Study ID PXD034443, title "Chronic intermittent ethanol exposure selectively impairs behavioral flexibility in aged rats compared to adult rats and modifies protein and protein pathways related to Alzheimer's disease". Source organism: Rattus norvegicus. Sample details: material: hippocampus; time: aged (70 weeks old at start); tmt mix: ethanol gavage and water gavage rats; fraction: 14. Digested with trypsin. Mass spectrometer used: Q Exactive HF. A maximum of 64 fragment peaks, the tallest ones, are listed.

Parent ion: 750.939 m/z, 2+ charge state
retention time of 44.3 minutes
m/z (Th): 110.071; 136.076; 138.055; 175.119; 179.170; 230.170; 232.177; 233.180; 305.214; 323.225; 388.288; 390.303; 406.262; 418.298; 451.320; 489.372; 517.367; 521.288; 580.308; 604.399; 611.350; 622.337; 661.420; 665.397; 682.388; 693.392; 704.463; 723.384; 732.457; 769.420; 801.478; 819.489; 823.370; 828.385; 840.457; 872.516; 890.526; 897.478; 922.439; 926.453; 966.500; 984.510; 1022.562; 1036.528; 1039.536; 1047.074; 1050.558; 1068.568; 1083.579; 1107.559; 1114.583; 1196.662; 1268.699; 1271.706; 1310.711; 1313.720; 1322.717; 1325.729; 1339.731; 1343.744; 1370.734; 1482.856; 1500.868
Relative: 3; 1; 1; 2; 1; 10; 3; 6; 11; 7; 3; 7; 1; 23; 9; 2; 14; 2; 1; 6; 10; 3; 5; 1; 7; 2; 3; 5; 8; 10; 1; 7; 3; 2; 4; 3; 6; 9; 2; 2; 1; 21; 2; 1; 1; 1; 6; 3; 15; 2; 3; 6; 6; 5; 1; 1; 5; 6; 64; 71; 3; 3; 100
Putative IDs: {"[TMTpro]-LVSGASAC[Carbamidomethyl]K[TMTpro]": "very high, 99%"}
Formula: C52[13C]14H115N13[15N]4O19S
Monoisotopic mass: 1499.8627 Da
Bonds covered: 8 of 8
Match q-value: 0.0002
Precursor neutral mass: 1499.863 Da
Assigned peaks: 305.214 = whole tag, 390.303 = a1, 418.298 = b1, 451.320 = y1, 489.372 = a2, 517.367 = b2, 604.399 = b3, 611.350 = y2, 661.420 = b4, 682.388 = y3, 704.463 = a5, 732.457 = b5, 769.420 = y4, 801.478 = b6-H2O, 819.489 = b6, 840.457 = y5, 872.516 = b7-H2O, 890.526 = b7, 897.478 = y6, 966.500 = y7-H2O, 984.510 = y7, 1022.562 = a8, 1050.558 = b8, 1083.579 = y8, 1500.868 = p